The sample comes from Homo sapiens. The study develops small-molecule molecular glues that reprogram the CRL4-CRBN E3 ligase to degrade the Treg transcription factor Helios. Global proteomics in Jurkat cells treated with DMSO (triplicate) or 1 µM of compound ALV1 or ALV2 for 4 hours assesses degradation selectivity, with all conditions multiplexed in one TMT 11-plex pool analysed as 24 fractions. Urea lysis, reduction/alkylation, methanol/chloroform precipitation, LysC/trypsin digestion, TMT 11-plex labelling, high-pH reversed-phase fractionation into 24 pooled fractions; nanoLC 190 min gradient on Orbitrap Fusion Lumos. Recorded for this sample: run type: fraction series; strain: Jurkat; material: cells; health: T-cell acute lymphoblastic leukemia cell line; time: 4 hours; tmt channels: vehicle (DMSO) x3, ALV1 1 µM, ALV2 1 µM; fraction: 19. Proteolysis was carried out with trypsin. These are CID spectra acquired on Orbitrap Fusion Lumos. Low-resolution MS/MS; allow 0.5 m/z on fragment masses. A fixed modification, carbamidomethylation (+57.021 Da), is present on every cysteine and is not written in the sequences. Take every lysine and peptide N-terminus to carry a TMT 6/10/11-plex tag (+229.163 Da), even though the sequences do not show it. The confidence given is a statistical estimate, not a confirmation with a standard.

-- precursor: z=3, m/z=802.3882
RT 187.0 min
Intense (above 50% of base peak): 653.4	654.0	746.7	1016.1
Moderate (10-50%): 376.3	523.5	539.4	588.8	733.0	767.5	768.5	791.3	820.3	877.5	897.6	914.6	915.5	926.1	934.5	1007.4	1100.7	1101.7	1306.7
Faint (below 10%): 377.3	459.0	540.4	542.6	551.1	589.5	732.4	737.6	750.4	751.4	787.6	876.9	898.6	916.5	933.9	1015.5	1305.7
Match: FHMAAEEMEWFNNYK (confident, 99%)
Mods: only the fixed ones; Formula: C105[13C]8H159N23[15N]2O29S2; Calculated monoisotopic mass: 2404.1386 Da; Cleavages seen: 10 of 14; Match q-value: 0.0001; Source protein: DNA replication complex GINS protein PSF1 (GINS1, Q14691); Taxon: Homo sapiens; Residues whose order the peaks leave open: F1-A5
Labelled peaks: {"376.3": "y1", "539.4": "y2", "767.5": "y4", "914.6": "y5", "1100.7": "y6", "551.1": "y6^2", "787.6": "b5", "916.5": "b6", "459.0": "b6^2", "523.5": "b7^2", "588.8": "b8^2", "1305.7": "b9", "746.7": "b10^2", "820.3": "b11^2", "876.9": "b12^2", "933.9": "b13^2", "1015.5": "b14^2", "750.4": "y4-NH3", "897.6": "y5-NH3", "737.6": "b10-H2O^2", "653.4": "y3 or b9^2", "540.4": "y2 M+1", "751.4": "y4-NH3 M+1", "768.5": "y4 M+1", "915.5": "y5 M+1"}